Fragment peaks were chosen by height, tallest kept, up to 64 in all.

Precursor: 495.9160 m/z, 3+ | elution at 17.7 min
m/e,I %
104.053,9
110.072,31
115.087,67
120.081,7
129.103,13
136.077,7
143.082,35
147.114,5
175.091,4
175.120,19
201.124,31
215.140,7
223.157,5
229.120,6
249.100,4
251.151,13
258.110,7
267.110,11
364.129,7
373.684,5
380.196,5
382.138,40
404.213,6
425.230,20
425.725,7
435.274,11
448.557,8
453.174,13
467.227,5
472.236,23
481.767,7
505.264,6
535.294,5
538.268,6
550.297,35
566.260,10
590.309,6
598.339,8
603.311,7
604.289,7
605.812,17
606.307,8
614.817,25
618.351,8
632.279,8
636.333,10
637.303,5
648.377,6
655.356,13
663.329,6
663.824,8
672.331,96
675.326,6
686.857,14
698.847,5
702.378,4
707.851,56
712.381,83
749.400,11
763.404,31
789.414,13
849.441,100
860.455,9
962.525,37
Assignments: 175.120 [y1]; 435.274 [y3]; 598.339 [y4]; 655.356 [y5]; 712.381 [y6]; 849.441 [y7]; 962.525 [y8]; 481.767 [y8^2]; 550.297 [y9^2]; 614.817 [y10^2]; 672.331 [y11^2]; 448.557 [y11^3]; 707.851 [y12^2]; 472.236 [y12^3]; 143.082 [b2]; 258.110 [b3]; 637.303 [b6]; 605.812 [y10-H2O^2]; 606.307 [y10-NH3^2]; 663.329 [y11-H2O^2]; 663.824 [y11-NH3^2]; 698.847 [y12-H2O^2]; 115.087 [a2]; 223.157 [int. HL-CO]; 249.100 [int. EH-H2O]; 251.151 [int. HL]; 267.110 [int. EH]; 364.129 [int. DEH-H2O]; 380.196 [int. EHL]; 382.138 [int. DEH]; 453.174 [int. ADEH]; 110.072 [immonium H]; 120.081 [immonium F]; 136.077 [immonium Y]
ID: AADEHLHGGYFIR
Estimated confidence: very high, 99%
Alternatives: n/a
Calculated mass: 1484.7161 Da
Precursor error: +6.8 ppm
Cleavages seen: 11 of 12
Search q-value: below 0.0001
Neutral mass: 1484.726 Da
Residues whose order the peaks leave open: F11-I12

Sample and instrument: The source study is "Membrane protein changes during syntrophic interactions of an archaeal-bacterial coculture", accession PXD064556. Organisms in this study: Nitratidesulfovibrio vulgaris str. Hildenborough and Methanococcus maripaludis S2. The sample: material: whole cells; medium: CCMA medium, anaerobic, 37 °C; time: stationary phase. Protease: trypsin. Instrument and fragmentation method: Orbitrap Exploris 480, HCD.